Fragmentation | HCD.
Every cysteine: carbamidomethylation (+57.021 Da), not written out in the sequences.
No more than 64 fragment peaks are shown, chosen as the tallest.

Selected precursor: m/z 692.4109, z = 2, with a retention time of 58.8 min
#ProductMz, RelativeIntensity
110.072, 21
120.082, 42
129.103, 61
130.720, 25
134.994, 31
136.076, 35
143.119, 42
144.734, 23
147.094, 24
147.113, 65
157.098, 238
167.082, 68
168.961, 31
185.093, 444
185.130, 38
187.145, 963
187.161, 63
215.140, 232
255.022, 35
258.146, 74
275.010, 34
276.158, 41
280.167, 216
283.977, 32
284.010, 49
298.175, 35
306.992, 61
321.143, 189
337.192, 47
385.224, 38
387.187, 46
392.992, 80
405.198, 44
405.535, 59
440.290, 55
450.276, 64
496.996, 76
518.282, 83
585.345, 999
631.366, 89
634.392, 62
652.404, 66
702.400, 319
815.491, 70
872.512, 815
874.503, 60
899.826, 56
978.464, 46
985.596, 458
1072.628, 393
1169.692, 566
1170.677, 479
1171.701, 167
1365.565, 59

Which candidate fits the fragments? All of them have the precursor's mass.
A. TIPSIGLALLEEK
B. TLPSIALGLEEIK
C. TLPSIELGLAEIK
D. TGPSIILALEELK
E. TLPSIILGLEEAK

Pick A, TIPSIGLALLEEK.

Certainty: confident, 99%
Peak assignments: 147.113 (y(1)); 276.158 (y(2)); 405.198 (y(3)); 518.282 (y(4)); 631.366 (y(5)); 702.400 (y(6)); 815.491 (y(7)); 872.512 (y(8)); 985.596 (y(9)); 1072.628 (y(10)); 1169.692 (y(11)); 585.345 (y(11)²⁺); 215.140 (b(2)); 129.103 (y(1)-H2O); 258.146 (y(2)-H2O); 387.187 (y(3)-H2O); 187.145 (a(2)); 157.098 (int. PS-CO); 167.082 (int. PS-H2O); 185.093 (int. PS); 185.130 (int. LA); 280.167 (int. IPS-H2O); 298.175 (int. IPS)